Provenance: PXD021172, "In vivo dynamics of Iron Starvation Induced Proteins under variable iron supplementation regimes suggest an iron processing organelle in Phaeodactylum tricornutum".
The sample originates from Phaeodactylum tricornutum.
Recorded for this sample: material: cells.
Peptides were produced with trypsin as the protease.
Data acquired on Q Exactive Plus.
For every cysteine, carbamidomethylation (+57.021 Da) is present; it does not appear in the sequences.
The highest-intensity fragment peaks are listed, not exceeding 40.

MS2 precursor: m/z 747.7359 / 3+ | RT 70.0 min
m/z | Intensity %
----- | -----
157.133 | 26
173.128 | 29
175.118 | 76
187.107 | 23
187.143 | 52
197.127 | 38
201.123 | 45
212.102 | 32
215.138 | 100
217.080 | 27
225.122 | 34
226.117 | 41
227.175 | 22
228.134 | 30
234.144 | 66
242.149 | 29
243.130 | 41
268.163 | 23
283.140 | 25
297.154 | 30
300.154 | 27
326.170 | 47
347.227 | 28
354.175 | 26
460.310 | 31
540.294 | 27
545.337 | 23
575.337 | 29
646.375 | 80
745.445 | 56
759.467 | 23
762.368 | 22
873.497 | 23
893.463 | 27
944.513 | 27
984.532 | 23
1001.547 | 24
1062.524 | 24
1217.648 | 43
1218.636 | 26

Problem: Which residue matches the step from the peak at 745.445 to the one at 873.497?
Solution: Observed difference: 128.052. Matching residue: glutamine (Q). Residue mass: 128.059.

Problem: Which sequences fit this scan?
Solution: ELTLTGPQAITDQQVADLISK
Match probability: 99%
Also possible: n/a

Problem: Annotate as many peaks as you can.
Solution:
173.128: int(IS-28)
201.123: int(IS)
215.138: a2
217.080: int(TD)
225.122: b2-18
226.117: int(PQ)
227.175: int(LI)
228.134: int(QV)
234.144: y2
243.130: b2
283.140: int(GPQ)
297.154: int(PQA)
300.154: int(ADL)
326.170: b3-18
347.227: y3
354.175: int(GPQA)
460.310: y4
540.294: b5-18
575.337: y5
646.375: y6
745.445: y7
873.497: y8
893.463: b9-18
984.532: y9-17
1001.547: y9
1217.648: y11

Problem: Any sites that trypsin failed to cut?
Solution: There are none.